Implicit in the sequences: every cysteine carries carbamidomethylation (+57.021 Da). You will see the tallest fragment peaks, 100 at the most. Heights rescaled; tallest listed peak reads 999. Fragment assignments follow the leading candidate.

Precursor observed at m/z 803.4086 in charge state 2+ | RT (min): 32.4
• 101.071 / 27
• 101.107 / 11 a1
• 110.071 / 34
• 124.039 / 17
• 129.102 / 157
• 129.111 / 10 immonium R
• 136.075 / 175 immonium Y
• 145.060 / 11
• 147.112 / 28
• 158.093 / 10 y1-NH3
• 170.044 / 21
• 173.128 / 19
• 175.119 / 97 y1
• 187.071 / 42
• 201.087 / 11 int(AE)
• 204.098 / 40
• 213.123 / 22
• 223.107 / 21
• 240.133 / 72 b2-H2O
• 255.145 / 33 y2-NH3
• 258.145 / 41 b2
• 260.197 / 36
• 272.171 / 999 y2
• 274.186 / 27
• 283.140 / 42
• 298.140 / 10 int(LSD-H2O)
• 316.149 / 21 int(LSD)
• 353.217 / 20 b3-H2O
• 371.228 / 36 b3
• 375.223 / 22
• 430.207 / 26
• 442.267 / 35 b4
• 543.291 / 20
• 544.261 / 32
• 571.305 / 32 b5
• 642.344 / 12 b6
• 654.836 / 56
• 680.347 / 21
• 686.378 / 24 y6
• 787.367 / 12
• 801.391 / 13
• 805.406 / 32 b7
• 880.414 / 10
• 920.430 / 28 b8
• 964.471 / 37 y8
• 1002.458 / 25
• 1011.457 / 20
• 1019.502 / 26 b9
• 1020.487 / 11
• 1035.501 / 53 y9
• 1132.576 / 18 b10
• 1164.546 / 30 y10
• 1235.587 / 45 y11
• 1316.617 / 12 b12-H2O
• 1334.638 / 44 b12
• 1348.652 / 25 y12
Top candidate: KEIAEAYDVLSDPR
Estimated confidence: 99%
Formula: C70H112N18O25 | Monoisotopic mass: 1604.8046 Da | Backbone bonds with an ion: 11 of 13 | Neutral mass: 1604.803 Da | Order taken from the database: K1-E2, S11-D12

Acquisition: Species of origin: Homo sapiens. Experimental condition: run type: fraction series; strain: HCCLM3; material: cells; health: hepatocellular carcinoma; method: Q Exactive, data-dependent LC-MS/MS. Ion dissociation was performed by HCD.